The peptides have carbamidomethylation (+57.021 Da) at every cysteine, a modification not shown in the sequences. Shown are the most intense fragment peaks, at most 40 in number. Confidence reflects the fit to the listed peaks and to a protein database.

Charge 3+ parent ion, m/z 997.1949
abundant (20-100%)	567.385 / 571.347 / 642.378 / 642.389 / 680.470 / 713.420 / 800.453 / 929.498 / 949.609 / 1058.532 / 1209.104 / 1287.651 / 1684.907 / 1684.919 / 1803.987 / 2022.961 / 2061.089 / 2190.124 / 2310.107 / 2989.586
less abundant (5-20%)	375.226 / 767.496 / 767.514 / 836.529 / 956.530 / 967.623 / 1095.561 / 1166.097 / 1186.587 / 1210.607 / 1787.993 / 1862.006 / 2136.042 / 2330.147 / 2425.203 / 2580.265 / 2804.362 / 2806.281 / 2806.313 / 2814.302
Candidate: ALLIGVLSSLGN[Deamidated]YVDSVTQEESAAPVEVK (very likely, 90%)
Calculated mass: 2988.5543 Da
Precursor mass error: +2.9 ppm
From protein: Phage protein (A0A6M4B7L5)
Location: 41-69
Order not shown by the fragments: A1-V6, G11-V17, P25-V26, E27-K29
Peak annotations: 571.347 y5, 2989.586 precursor, 2022.961 y19, 800.453 y8, 1287.651 y12, 949.609 b10-H2O, 2061.089 b20, 2190.124 b21, 642.378 y6, 713.420 y7, 680.470 b7, 1684.919 b17-H2O, 567.385 b6, 929.498 y9, 2310.107 y22, 1803.987 b18, 1058.532 y10, 767.496 b8, 2136.042 y20, 836.529 b9-H2O, 1186.587 y11, 967.623 b10, 375.226 y3

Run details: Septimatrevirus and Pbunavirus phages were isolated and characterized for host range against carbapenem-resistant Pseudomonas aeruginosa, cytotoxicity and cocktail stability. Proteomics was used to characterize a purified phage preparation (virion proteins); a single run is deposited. The protease used was trypsin. Spectra from timsTOF HT.